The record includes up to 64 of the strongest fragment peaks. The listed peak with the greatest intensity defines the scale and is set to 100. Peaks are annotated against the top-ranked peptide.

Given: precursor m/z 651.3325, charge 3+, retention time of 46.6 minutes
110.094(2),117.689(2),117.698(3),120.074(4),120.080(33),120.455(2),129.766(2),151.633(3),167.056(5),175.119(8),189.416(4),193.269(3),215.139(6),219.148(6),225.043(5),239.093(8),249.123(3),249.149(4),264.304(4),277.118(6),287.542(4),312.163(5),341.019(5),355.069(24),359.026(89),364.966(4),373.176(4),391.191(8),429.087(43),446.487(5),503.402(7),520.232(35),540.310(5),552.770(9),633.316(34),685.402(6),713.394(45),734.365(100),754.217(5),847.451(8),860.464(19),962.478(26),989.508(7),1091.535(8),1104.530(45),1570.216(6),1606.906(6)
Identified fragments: 175.119 = y1 +R, 391.191 = y3 +SE, 520.232 = y4 +E, 633.316 = y5 +L, 734.365 = y6 +T, 847.451 = y7 +I, 962.478 = y8 +D, 1091.535 = y9 +E, 373.176 = y3-H2O, 120.080 = imm(F)
Call: [Acetyl]-FVKEPAFEDITLESER, probability 0.90
PTMs: acetylation on the N-terminus | Formula: C88H134N20O30 | Theoretical neutral mass: 1950.9575 Da | Explained intensity: 39% | Bond coverage: 8 of 15 | Source protein: Pre-mRNA-processing factor 40 homolog A (PRPF40A, O75400) | Precursor neutral mass: 1950.976 Da

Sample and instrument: Species sampled: Homo sapiens. The proteins were cleaved with trypsin. Peptides were fragmented with HCD.